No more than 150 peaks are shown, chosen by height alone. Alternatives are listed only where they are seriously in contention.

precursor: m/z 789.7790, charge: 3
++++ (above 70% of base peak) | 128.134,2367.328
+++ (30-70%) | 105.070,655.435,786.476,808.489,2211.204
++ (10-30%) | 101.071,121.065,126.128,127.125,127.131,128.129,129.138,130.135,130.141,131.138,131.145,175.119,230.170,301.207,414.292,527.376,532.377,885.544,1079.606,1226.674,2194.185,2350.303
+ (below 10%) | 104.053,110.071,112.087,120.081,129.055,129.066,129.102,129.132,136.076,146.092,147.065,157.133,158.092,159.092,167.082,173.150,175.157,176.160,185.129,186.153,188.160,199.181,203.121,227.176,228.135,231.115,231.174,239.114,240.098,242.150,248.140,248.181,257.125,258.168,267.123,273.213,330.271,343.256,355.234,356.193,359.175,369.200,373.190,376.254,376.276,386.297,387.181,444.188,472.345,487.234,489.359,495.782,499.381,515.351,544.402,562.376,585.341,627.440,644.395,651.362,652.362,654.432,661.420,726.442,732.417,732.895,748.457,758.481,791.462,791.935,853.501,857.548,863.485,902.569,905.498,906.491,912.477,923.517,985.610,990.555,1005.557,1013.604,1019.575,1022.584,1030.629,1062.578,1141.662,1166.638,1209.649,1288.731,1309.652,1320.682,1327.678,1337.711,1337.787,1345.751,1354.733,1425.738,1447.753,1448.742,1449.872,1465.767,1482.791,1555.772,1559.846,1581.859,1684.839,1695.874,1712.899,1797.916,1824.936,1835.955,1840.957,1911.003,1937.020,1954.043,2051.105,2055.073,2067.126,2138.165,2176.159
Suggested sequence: [TMT6plex]-ALLQMVQQFGVDFEK[TMT6plex]R
Confidence: near certain, 99%
Modified residues: a TMT 6/10/11-plex tag on the N-terminus and a TMT 6/10/11-plex tag on K15
Formula: C102[13C]8H177N25[15N]2O28S
Calculated monoisotopic mass: 2366.3186 Da
Error: -1.5 ppm
Intensity explained: 80%
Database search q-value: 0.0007
From protein: Dynamin-2 (DNM2, P50570)
Position in protein: 328-343
Protein's organism: Homo sapiens
Neutral mass: 2366.315 Da
Order taken from the database: none
Fragment matches:
- 2367.328: precursor
- 128.134: reporter ion
- 655.435: b4
- 808.489: y4
- 786.476: b5
- 230.170: cleaved tag
- 127.125: reporter ion
- 527.376: b3
- 532.377: y2
- 414.292: b2
- 301.207: b1
- 885.544: b6
- 129.138: reporter ion
- 126.128: reporter ion
- 130.141: reporter ion
- 1079.606: y7
- 1226.674: y8
- 128.129: reporter ion
- 127.131: reporter ion
- 131.138: reporter ion
- 175.119: y1
- 101.071: immonium Q
- 131.145: reporter ion
- 130.135: reporter ion
- 1482.791: y10
- 1712.899: y12
- 1465.767: y10-NH3
- 1354.733: y9
- 104.053: immonium M
- 273.213: a1
- 120.081: immonium F
- 1013.604: b7
- 923.517: y5
- 1840.957: y13
- 1337.711: y9-NH3
- 1954.043: y14
- 1141.662: b8
- 386.297: a2
- 906.491: y5-NH3
- 1062.578: y7-NH3
- 242.150: internal LQ
- 2067.126: y15
- 1581.859: y11
- 228.135: internal VQ
- 257.125: internal QQ
- 758.481: a5
- 1022.584: y6
- 627.440: a4
- 791.462: y4-NH3
- 355.234: internal LLQ
- 1209.649: y8-NH3
- 1559.846: b12
- 515.351: y2-NH3
- 661.420: y3
- 129.132: reporter ion
- 499.381: a3
- 231.174: cleaved tag isotope
- 359.175: internal QMV
- 373.190: internal LQM
- 857.548: a6
- 112.087: immonium R-NH3
- 1288.731: b9
- 644.395: y3-NH3
- 1937.020: y14-NH3
- 985.610: a7
- 199.181: internal LL-CO
- 227.176: internal LL
- 203.121: internal MV-CO
- 912.477: y13-NH3²⁺
- 356.193: internal VQQ
- 231.115: internal MV
- 905.498: y5-H2O
- 1005.557: y6-NH3
- 1345.751: b10
- 732.895: y10-H2O²⁺
- 158.092: y1-NH3
- 1695.874: y12-NH3
- 487.234: internal QMVQ
- 1835.955: b14

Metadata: Sample source (organism): Homo sapiens. Experimental condition: material: esophageal biopsy; multiplexed: Barrett's esophagus, paired adjacent normal and non-Barrett's control biopsies. Proteolysis: trypsin. Spectra from Q Exactive HF-X. Multiply charged fragments may be listed at their singly charged m/z, since the data were charge-deconvoluted.